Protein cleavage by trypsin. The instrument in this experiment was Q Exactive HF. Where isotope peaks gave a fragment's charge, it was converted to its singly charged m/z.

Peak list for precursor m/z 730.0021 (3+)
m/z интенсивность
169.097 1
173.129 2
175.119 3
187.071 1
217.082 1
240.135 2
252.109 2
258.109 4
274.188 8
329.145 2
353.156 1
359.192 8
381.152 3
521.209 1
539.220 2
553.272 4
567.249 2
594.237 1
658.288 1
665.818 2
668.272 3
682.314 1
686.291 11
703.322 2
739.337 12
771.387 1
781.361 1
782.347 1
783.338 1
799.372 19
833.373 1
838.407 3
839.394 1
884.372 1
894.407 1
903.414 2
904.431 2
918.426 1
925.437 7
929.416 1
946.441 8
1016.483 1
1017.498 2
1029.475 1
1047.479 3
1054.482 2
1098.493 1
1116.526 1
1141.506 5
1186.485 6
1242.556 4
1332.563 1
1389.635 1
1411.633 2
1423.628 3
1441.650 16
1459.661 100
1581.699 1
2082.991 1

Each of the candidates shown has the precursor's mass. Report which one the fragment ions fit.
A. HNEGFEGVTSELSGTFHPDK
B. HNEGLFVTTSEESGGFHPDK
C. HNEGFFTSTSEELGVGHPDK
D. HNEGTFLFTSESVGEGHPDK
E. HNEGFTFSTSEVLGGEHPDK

HNEGTFLFTSESVGEGHPDK (D).

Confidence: confident
Peak labels:
- b7, 799.372
- y7, 739.337
- b6, 686.291
- y3, 359.192
- b8, 946.441
- y9, 925.437
- y11, 1141.506
- y12, 1242.556
- y5, 553.272
- b3, 381.152
- y8, 838.407
- b9, 1047.479
- b6-18, 668.272
- b2, 252.109
- y10, 1054.482
- b5, 539.220
- y17^2+, 904.431
- y13, 1389.635
- y6, 682.314
- b9-18, 1029.475
- b7-17, 782.347
- b7-18, 781.361
- a3, 353.156
- b8-17, 929.416
- b5-18, 521.209